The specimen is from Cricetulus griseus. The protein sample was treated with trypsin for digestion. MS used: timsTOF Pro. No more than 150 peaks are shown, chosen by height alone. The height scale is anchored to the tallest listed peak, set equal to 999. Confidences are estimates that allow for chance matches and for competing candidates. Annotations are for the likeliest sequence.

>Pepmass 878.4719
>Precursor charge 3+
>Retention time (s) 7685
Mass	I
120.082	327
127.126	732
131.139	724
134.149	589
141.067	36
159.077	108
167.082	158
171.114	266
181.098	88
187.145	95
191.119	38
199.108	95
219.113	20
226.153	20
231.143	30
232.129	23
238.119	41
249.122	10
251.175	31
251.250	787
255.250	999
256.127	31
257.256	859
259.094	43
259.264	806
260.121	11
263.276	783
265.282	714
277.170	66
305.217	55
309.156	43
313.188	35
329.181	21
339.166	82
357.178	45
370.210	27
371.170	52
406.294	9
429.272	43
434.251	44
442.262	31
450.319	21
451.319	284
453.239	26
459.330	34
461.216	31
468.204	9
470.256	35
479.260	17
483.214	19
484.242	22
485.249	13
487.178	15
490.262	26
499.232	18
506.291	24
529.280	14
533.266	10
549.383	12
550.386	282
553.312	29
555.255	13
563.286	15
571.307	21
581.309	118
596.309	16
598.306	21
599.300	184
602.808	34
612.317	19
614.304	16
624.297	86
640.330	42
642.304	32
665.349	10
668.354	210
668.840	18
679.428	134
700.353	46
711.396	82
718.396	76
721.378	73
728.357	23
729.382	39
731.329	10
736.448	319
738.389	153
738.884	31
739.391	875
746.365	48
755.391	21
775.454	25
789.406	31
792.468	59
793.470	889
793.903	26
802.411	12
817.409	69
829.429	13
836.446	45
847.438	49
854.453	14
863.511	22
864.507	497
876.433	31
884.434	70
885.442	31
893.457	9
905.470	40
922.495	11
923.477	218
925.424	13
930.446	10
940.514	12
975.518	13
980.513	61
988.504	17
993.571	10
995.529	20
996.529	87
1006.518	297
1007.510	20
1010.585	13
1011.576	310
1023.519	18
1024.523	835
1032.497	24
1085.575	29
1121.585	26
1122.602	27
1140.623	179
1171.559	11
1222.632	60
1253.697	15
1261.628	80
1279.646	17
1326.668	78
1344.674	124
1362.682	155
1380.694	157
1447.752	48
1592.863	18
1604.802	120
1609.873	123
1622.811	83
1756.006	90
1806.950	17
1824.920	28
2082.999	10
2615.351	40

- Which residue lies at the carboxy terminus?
  K (lysine).

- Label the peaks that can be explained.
  451.319 y1 +K(tmtpro) | 550.386 y2 +V | 679.428 y3 +E | 736.448 y4 +G | 793.470 y5 +G | 864.507 y6 +A | 1011.576 y7 +F | 506.291 y7++ | 1140.623 y8 +E | 1253.697 y9 +L | 1609.873 y13 | 434.251 b1 +(tmtpro)-E | 668.354 b3 +FS | 739.391 b4 +A | 836.446 b5 +P | 923.477 b6 +S | 1024.523 b7 +T | 1121.585 b8 +P | 1222.632 b9 +T | 1279.646 b10 +G | 1380.694 b11 +T | 1622.811 b13 +LE | 775.454 y5-H2O | 993.571 y7-H2O | 1122.602 y8-H2O | 721.378 b4-H2O | 905.470 b6-H2O | 1006.518 b7-H2O | 1261.628 b10-H2O | 1362.682 b11-H2O | 1604.802 b13-H2O | 711.396 a4 | 996.529 a7 | 141.067 internal-SA-H2O | 159.077 internal-SA | 171.114 internal-TP-CO | 181.098 internal-TP-H2O | 191.119 internal-FA-CO | 199.108 internal-TP | 219.113 internal-FA | 238.119 internal-SAP-H2O | 256.127 internal-SAP | 260.121 internal-TGT | 357.178 internal-APST | 470.256 internal-PTGTL | 484.242 internal-PSTPT | 599.300 internal-PTGTLE | 120.082 Imm-F | 127.126 reporter ion | 131.139 reporter ion | 134.149 reporter ion | 485.249 internal-PSTPT iso1

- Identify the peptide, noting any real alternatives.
  (tmtpro)-EFSAPSTPTGTLEFAGGEVK(tmtpro) 99%

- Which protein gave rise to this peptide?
  Neuroblast differentiation-associated protein AHNAK isoform X20 (Ahnak, A0A9J7GVT0), residues 5456 to 5475; the same sequence is also encoded elsewhere (other genes: 1).

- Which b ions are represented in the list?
  b1, b3, b4, b5, b6, b7, b8, b9, b10, b11 and b13.

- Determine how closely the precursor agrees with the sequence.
  Theory gives m/z 878.4700; the error is then +2.2 ppm.